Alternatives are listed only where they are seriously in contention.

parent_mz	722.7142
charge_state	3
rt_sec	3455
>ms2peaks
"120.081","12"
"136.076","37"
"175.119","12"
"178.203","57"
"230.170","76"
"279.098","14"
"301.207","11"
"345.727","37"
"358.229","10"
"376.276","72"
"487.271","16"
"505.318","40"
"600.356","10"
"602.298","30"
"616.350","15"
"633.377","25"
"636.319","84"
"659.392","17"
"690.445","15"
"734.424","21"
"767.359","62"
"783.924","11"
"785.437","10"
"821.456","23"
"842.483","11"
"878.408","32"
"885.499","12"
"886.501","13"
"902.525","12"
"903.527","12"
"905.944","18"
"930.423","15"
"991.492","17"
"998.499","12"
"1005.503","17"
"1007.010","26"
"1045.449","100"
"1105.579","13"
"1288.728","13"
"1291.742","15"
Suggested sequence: (+229.16)-QEDFELLC(+57.02)PDGTRK(+229.16) (confidence 0.99)
Molecular formula: C88[13C]8H154N22[15N]2O30S
Calculated monoisotopic mass: 2165.1192 Da
Precursor error: +0.7 ppm
Share of listed intensity explained: 36%
Bond coverage: 8 of 13
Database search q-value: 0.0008
Measured neutral mass: 2165.121 Da
Peak identities:
| m/z | ion |
|---|---|
| 120.081 | imm(F) |
| 230.170 | intact tag |
| 345.727 | y4++ |
| 358.229 | b1 |
| 376.276 | y1 |
| 487.271 | b2 |
| 602.298 | b3 |
| 690.445 | y4 |
| 878.408 | b5 |
| 885.499 | y6-NH3 |
| 886.501 | y6-NH3 M+1 |
| 902.525 | y6 |
| 903.527 | y6 M+1 |
| 991.492 | b6 |
| 1288.728 | y9 |

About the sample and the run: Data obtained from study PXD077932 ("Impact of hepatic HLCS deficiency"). This sample is of Mus musculus origin. Conditions of this sample: run type: fraction series; material: liver; genotype: Hlcs floxed; time: 24 h fasted; tmt mix: eGFP-injected control and iCre-injected Hlcs liver knockout; fraction: 14. Peptides were generated by digestion with trypsin. Measured on Orbitrap Fusion Lumos (HCD).